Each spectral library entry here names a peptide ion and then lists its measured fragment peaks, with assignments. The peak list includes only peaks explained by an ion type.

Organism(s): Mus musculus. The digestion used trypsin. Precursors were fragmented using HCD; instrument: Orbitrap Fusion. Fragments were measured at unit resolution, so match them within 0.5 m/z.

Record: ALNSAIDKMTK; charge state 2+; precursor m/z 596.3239
129.1; 100 = y1-H2O / 147.1; 30 = y1
157.1; 96 = a2 / 185.1; 49 = b2
299.2; 20 = b3 / 379.2; 13 = y3
504.4; 54 = y9 2+ / 507.3; 27 = y4
622.4; 29 = y5 / 735.5; 40 = y6
736.5; 23 = y6 iso1 / 806.5; 39 = y7
807.5; 19 = y7 iso1 / 813.4; 22 = b8
893.5; 41 = y8 / 894.5; 27 = y8 iso1
944.5; 11 = b9 / 990.5; 15 = y9-NH3
1007.6; 61 = y9 / 1008.5; 41 = y9 iso1
1045.5; 7 = b10 / 1103.7; 3 = y10-NH3
Chance of being right: 99%